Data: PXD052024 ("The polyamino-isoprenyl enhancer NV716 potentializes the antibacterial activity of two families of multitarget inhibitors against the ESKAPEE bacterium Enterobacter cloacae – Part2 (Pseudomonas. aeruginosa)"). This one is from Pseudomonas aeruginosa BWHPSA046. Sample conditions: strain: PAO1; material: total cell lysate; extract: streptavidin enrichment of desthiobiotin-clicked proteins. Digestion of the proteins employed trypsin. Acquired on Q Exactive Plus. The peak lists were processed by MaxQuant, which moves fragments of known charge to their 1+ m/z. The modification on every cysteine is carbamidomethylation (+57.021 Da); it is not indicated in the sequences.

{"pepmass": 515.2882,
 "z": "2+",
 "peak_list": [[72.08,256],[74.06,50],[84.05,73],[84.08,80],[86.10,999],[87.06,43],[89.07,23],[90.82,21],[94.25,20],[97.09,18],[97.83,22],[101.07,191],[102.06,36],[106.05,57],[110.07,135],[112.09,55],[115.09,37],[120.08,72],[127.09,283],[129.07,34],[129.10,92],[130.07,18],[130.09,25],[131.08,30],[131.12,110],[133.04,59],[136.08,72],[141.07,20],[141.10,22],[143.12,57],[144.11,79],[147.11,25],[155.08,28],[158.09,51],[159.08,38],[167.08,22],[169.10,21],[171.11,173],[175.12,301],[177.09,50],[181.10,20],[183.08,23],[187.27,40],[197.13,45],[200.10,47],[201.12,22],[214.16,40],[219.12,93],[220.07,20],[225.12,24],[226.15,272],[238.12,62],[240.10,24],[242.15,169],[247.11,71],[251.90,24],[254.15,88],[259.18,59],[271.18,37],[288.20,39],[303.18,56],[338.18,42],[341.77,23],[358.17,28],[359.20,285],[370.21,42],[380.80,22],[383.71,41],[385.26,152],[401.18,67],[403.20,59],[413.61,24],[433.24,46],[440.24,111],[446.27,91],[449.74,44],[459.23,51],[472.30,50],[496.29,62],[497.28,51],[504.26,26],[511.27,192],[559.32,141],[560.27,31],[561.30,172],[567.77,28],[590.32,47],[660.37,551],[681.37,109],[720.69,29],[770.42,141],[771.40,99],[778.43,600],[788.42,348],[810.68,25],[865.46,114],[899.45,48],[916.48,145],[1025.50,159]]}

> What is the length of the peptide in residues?
Length: 10 residues.

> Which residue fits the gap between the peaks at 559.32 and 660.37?
The spacing of 101.05 matches threonine (T), whose residue mass is 101.05.

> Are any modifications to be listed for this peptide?
No, none to report.

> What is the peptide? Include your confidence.
- LGAQTSIPSR | high

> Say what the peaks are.
175.12: y1
359.20: y3
559.32: y5
660.37: y6
788.42: y7
916.48: y9
171.11: b2
242.15: b3
370.21: b4
158.09: y1-17
770.42: y7-18
771.40: y7-17
899.45: y9-17
449.74: y9-18^2
143.12: a2
214.16: a3
74.06: immonium T
84.05: immonium Q-17
86.10: immonium L/I
101.07: immonium Q
112.09: immonium R-17

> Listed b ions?
b2, b3 and b4.

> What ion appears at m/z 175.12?
Ion y1 is the peak at m/z 175.12: the last residue (R), charge 1+.

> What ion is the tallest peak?
That's immonium L/I at m/z 86.10, in other words the immonium ion of leucine or isoleucine.